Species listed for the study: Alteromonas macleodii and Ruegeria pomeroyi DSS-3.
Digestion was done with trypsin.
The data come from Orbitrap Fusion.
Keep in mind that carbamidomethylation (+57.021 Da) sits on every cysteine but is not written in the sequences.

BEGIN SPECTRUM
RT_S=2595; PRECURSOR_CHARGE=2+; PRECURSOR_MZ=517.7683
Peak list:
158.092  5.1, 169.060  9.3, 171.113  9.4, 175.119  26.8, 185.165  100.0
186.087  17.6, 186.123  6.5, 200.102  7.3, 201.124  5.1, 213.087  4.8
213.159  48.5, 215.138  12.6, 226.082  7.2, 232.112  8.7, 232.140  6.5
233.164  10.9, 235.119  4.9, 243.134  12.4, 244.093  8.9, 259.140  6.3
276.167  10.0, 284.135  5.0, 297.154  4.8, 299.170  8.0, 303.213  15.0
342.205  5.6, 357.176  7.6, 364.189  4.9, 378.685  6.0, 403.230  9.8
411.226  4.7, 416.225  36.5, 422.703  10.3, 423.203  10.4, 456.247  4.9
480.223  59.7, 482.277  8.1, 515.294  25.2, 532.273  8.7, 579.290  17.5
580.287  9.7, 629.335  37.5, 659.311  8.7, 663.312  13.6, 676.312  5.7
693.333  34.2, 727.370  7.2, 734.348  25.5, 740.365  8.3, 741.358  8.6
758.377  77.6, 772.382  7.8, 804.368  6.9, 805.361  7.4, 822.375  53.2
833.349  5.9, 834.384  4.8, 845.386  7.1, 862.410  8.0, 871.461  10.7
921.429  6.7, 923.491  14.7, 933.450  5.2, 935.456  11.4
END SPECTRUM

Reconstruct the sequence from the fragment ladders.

The precursor at m/z 517.7683 with charge 2+ has a neutral mass of 1033.522 Da.

Reading the y ions from the C-terminus, with water plus a proton (19.018) as the start:
y1 175.119: +156.101 = R
y2 276.167: +101.048 = T
y3 423.203: +147.036 = M(+15.99)
y4 480.223: +57.020 = G
y5 579.290: +99.067 = V
y6 693.333: +114.043 = N
y7 822.375: +129.042 = E
y8 935.456: +113.081 = L/I
From the last y ion to the intact peptide (MH+): 99.07 = V

For the b series, read from the N-terminus and start from a proton (1.007):
b2 213.159: +212.152 = a gap, perhaps L/I + V
b3 342.205: +129.046 = E
b4 456.247: +114.042 = N

Matched to VLENVGM[Oxidation]TR, 1033.523 Da calc. Caveat: nothing in these steps tells L from I.

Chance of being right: 99%
Fragment ions: 185.165 is a2; 758.377 is y7-64; 480.223 is y4; 822.375 is y7; 213.159 is b2; 629.335 is y6-64; 416.225 is y4-64; 693.333 is y6; 175.119 is y1; 515.294 is y5-64; 579.290 is y5; 215.138 is LE-28 internal; 243.134 is LE internal; 935.456 is y8; 871.461 is y8-64; 423.203 is y3; 276.167 is y2; 244.093 is EN internal; 741.358 is b7-18; 357.176 is LEN internal; 226.082 is EN-18 internal; 804.368 is y7-18; 259.140 is y2-17; 676.312 is y6-17; 342.205 is b3; 158.092 is y1-17; 456.247 is b4